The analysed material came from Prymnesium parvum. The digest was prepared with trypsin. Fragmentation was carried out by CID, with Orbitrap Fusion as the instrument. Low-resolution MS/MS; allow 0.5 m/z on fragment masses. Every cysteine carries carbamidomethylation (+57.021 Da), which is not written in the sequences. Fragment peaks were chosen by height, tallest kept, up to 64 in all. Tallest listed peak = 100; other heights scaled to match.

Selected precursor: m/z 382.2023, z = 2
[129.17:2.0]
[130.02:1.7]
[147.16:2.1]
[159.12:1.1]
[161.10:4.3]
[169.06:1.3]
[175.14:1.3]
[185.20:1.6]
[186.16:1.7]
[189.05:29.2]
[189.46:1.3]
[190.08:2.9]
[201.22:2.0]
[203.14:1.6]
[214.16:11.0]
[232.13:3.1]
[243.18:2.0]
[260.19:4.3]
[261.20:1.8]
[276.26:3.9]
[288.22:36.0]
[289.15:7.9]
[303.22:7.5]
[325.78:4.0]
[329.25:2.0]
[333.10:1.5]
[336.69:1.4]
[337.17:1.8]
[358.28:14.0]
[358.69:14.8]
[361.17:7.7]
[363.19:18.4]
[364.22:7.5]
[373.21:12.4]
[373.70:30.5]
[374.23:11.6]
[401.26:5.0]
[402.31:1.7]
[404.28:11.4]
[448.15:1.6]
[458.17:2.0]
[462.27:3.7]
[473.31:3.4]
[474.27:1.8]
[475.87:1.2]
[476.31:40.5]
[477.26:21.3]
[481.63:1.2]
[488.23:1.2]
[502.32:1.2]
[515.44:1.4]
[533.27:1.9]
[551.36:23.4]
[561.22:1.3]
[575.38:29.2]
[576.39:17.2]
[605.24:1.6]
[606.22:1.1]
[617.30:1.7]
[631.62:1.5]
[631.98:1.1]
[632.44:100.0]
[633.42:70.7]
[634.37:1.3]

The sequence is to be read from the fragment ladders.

Precursor record: m/z 382.2023 | charge 2+ | neutral mass 762.390 Da.

y series (read from the C-terminus; start 19.018, water plus a proton):
y1 147.16: +128.14 = K/Q
y2 276.26: +129.10 = E
y3 363.19: +86.93 = S
y4 476.31: +113.12 = L/I
y5 575.38: +99.07 = V
y6 632.44: +57.06 = G
Between the last y ion and the whole peptide (MH+): 130.96 = M

The b-ion series, read from the N-terminus, with a start of 1.007 (one proton):
b2 189.05: +188.04 = a gap consistent with G + M, or S + T
b4 401.26: +212.21 = a gap consistent with D + P, or L/I + V
Subtract the last b ion from the whole peptide (MH+, less water): 344.13 = residues left unassigned

Result: MGVLSEK, 762.395 Da (calculated). Telling L from I or K from Q takes more than these masses.

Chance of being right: 0.99
Peak identities: 129.17: y1-H2O | 147.16: y1 | 161.10: a2 | 189.05: b2 | 260.19: a3 | 276.26: y2 | 288.22: b3 or y5²⁺ | 363.19: y3 | 373.70: precursor-H2O²⁺ | 401.26: b4 | 402.31: b4 13C | 476.31: y4 | 575.38: y5 | 632.44: y6